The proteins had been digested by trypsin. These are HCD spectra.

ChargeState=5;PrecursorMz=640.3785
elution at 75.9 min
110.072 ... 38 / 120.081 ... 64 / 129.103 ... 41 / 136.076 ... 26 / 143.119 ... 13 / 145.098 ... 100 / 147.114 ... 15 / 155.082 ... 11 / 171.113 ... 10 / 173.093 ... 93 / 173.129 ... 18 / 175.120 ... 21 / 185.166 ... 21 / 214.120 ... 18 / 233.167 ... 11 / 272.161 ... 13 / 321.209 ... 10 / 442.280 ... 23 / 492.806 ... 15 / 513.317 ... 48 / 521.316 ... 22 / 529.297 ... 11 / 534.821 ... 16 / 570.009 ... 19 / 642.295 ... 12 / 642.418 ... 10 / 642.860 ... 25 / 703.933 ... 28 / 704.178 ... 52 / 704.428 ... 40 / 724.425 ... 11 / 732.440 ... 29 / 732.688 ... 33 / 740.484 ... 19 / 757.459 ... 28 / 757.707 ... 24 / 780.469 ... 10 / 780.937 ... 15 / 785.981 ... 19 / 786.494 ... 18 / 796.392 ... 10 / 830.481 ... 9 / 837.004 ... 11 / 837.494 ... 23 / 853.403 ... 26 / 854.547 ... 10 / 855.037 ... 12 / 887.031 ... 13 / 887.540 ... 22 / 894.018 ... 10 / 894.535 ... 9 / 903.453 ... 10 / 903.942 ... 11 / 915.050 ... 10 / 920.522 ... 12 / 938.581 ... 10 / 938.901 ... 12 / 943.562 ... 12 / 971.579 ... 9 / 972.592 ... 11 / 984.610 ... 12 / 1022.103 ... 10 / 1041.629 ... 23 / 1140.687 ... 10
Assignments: 110.072 is imm(H) | 120.081 is imm(F) | 143.119 is internal AV-CO | 145.098 is a2 | 155.082 is b2-H2O | 171.113 is internal AV | 173.093 is b2 | 175.120 is y1 | 214.120 is internal VN | 272.161 is b3 | 321.209 is y6(2+) | 442.280 is y4 | 492.806 is y9(2+) | 513.317 is y5 | 521.316 is y10(2+) | 570.009 is y16(3+) | 740.484 is y7 | 785.981 is y15(2+) | 887.540 is y8 | 984.610 is y9 | 1041.629 is y10 | 1140.687 is y11
Peptide candidates:
1) TAVNPLLRGVEVGLAHGFLLVGPFVKAGPLR	50%
2) TAVNPLLRGVEVGLAHGFLIVGPFVKAGPLR	50%